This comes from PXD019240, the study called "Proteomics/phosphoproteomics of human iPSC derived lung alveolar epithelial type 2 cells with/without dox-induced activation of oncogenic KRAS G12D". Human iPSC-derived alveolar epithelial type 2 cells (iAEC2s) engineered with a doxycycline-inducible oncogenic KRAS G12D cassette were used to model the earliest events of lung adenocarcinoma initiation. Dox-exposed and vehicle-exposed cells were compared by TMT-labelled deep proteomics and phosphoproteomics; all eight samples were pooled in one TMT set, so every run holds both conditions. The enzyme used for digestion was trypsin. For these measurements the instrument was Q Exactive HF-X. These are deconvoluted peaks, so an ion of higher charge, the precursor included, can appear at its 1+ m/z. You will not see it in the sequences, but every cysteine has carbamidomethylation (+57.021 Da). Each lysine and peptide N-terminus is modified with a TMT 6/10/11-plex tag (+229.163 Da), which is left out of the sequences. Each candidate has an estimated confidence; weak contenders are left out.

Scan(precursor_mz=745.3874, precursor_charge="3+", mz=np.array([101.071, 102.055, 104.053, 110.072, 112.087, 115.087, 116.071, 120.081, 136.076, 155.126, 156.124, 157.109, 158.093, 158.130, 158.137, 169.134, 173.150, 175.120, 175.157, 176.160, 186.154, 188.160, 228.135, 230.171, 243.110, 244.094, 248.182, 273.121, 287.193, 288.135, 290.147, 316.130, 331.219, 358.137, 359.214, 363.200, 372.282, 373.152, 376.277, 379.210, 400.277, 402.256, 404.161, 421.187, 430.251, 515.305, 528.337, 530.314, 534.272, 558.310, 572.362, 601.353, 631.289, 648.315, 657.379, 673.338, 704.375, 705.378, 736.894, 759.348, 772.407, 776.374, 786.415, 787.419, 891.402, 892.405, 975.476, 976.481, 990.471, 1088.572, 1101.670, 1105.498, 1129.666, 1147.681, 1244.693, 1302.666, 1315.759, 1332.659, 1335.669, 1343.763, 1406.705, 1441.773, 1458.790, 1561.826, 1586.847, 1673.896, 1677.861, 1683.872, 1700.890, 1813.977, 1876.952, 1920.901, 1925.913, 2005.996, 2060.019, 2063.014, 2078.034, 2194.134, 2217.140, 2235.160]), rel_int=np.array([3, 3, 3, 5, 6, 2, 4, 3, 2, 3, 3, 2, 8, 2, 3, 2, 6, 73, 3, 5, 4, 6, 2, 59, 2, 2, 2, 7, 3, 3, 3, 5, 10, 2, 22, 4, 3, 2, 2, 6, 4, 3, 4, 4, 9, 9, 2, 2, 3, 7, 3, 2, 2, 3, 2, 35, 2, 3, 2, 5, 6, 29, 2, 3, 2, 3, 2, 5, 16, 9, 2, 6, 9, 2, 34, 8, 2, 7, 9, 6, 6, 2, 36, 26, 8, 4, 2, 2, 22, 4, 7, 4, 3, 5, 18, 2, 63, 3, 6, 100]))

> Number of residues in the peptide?
15 residues long.

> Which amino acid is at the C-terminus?
Arginine (R)

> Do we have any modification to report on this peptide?
Negative.

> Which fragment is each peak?
ion	m/z
Imm-Q	101.071
Imm-E	102.055
Imm-M	104.053
Imm-R-NH3	112.087
y1-H2O	157.109
y1-NH3	158.093
y1	175.120
internal-NL	228.135
intact tag	230.171
internal-QN	243.110
internal-QD	244.094
y2-NH3	273.121
y2	290.147
a1	331.219
internal-DQN	358.137
b1	359.214
a2	402.256
y3-NH3	404.161
y3	421.187
b2	430.251
a3	530.314
y4	534.272
b3	558.310
internal-DVK	572.362
y5-NH3	631.289
y5	648.315
b4	673.338
y6-NH3	759.348
b5	772.407
y6	776.374
y7	891.402
y8	990.471
a6	1101.670
y9	1105.498
b6	1129.666
b7	1244.693
a8	1315.759
b8	1343.763
b9-NH3	1441.773
b9	1458.790
y11	1561.826
b10	1586.847
b11-NH3	1683.872
b11	1700.890
b12	1813.977

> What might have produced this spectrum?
{"EAQDVKDVDQNLMDR": "99%"}

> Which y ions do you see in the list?
y1, y2, y3, y4, y5, y6, y7, y8, y9 and y11.